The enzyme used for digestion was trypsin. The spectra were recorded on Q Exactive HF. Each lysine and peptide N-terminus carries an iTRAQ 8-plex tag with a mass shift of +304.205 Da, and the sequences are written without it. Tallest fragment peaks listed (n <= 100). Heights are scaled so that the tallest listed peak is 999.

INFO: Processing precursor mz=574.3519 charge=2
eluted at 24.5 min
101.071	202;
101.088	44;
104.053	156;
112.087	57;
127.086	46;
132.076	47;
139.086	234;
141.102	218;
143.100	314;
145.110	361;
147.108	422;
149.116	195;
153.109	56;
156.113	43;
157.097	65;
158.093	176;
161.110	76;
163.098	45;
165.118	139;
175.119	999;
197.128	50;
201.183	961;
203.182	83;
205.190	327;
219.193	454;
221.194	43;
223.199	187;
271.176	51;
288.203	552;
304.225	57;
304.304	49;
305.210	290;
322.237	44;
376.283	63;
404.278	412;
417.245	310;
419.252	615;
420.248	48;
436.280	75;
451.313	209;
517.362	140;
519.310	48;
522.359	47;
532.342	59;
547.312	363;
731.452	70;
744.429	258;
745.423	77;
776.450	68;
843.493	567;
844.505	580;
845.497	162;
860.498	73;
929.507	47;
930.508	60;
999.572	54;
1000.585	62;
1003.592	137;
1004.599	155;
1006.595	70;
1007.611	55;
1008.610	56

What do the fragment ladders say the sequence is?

The precursor at m/z 574.3519, charge 2+, has a neutral mass of 1146.689 Da.

Take water plus a proton (19.018) as the start and read the y series from the C-terminus:
y1 175.119: +156.101 = R
y2 288.203: +113.084 = L/I
y3 417.245: +129.042 = E
y ion 744.429: +327.184 = a stretch that the mass alone does not identify
Final y -> MH+: 403.27 = V with the terminal +304.21

b series from the N-terminal end, starting value H+ (1.007):
b1 404.278: +403.271 = V with the terminal +304.21
b2 517.362: +113.084 = L/I
b4 731.452: +214.090 = maybe D + V; order not shown
b5 860.498: +129.046 = E
From the last b ion to the whole peptide (MH+, less water): 269.19 = maybe L/I + R; order not shown

Putting the steps together: VL<214.090>ELR. This is not a full sequence. L = Leu or Ile.

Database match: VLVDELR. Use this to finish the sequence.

VD weighs 214.095, for the gap of 214.090.
The whole peptide comes to 1146.692 Da, against 1146.689 measured.

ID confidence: high, 95%
Peak identities: y1 (175.119); y2 (288.203); b1 (404.278); y3 (417.245); intact tag (305.210); y6 (744.429); y1-NH3 (158.093); b2 (517.362); b5 (860.498); b4 (731.452); a1 (376.283); imm. R-NH3 (112.087); y2-NH3 (271.176)